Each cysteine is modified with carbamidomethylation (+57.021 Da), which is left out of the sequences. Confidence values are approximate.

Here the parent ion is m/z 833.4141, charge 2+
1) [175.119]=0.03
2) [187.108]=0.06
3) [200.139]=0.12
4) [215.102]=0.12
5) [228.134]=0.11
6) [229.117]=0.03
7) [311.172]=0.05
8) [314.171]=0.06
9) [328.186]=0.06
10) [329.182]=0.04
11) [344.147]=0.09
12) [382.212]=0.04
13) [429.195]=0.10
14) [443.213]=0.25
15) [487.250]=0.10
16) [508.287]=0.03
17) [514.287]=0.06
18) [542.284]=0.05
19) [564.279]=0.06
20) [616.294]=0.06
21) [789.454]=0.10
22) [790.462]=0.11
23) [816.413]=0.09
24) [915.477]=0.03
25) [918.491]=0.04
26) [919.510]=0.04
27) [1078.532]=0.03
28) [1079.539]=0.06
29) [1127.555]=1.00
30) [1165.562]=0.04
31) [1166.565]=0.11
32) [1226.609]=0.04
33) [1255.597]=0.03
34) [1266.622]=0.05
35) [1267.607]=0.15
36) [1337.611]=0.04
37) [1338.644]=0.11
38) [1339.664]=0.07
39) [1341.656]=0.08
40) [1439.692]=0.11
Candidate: NLTATSCEPLASVFR - secure, 99%
PTMs: only the fixed ones | Elemental formula: C71H116N20O24S | Theoretical neutral mass: 1664.8192 Da | Precursor mass error: -3.3 ppm | Backbone bonds with an ion: 8 of 14 | Protein match: Ribonuclease inhibitor (Rnh1, A0A061IDQ0) | Organism: Cricetulus griseus | Residues the ladder does not order: N1-L2, C7-E8, P9-A11, S12-F14
Peaks accounted for:
1) [175.119]=0.03 = y1
2) [187.108]=0.06 = none
3) [200.139]=0.12 = a2
4) [215.102]=0.12 = none
5) [228.134]=0.11 = b2
6) [229.117]=0.03 = none
7) [311.172]=0.05 = b3-H2O
8) [314.171]=0.06 = none
9) [328.186]=0.06 = none
10) [329.182]=0.04 = b3
11) [344.147]=0.09 = none
12) [382.212]=0.04 = b4-H2O
13) [429.195]=0.10 = none
14) [443.213]=0.25 = none
15) [487.250]=0.10 = none
16) [508.287]=0.03 = y4
17) [514.287]=0.06 = none
18) [542.284]=0.05 = none
19) [564.279]=0.06 = none
20) [616.294]=0.06 = none
21) [789.454]=0.10 = y7
22) [790.462]=0.11 = none
23) [816.413]=0.09 = none
24) [915.477]=0.03 = none
25) [918.491]=0.04 = none
26) [919.510]=0.04 = none
27) [1078.532]=0.03 = y9
28) [1079.539]=0.06 = none
29) [1127.555]=1.00 = none
30) [1165.562]=0.04 = y10
31) [1166.565]=0.11 = none
32) [1226.609]=0.04 = none
33) [1255.597]=0.03 = none
34) [1266.622]=0.05 = y11
35) [1267.607]=0.15 = none
36) [1337.611]=0.04 = none
37) [1338.644]=0.11 = none
38) [1339.664]=0.07 = none
39) [1341.656]=0.08 = none
40) [1439.692]=0.11 = none

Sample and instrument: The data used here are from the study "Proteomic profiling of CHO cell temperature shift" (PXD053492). This sample is of Cricetulus griseus origin. Sample details: strain: CHO-K1 (monoclonal antibody producing); material: cells; medium: SFM-II; treatment: 37 °C (no shift). The sample was digested using trypsin. Fragmentation was carried out by HCD, with Orbitrap Eclipse as the instrument.